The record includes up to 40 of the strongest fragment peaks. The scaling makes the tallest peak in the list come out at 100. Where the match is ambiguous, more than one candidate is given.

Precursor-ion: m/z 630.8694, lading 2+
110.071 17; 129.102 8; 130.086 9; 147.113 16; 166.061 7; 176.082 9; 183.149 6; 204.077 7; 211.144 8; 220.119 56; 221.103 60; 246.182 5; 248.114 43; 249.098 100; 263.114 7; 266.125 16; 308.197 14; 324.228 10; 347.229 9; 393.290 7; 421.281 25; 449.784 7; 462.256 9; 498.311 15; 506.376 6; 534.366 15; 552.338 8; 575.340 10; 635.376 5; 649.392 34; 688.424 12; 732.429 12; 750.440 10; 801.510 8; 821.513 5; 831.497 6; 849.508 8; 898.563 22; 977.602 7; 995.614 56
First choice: QHPPLLLDTVK (prob. 99%)
Error: +0.4 ppm | Residues whose order the peaks leave open: Q1-H2
Identified fragments:
110.071 17 H immonium; 129.102 8 y1-H2O; 130.086 9 y1-NH3; 147.113 16 y1; 166.061 7 ?; 176.082 9 ?; 183.149 6 internal PL-CO; 204.077 7 ?; 211.144 8 internal PL; 220.119 56 ?; 221.103 60 ?; 246.182 5 y2; 248.114 43 b2-H2O; 249.098 100 b2-NH3; 263.114 7 ?; 266.125 16 b2; 308.197 14 internal PPL; 324.228 10 internal PLL; 347.229 9 y3; 393.290 7 ?; 421.281 25 internal PPLL; 449.784 7 y8(2+); 462.256 9 y4; 498.311 15 y9(2+); 506.376 6 ?; 534.366 15 internal PPLLL; 552.338 8 internal PLLLD; 575.340 10 y5; 635.376 5 ?; 649.392 34 internal PPLLLD; 688.424 12 y6; 732.429 12 ?; 750.440 10 ?; 801.510 8 y7; 821.513 5 ?; 831.497 6 ?; 849.508 8 ?; 898.563 22 y8; 977.602 7 y9-H2O; 995.614 56 y9

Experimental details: Recorded for this sample: run type: standard. How were the ions fragmented? By HCD. Source: synthetic peptides.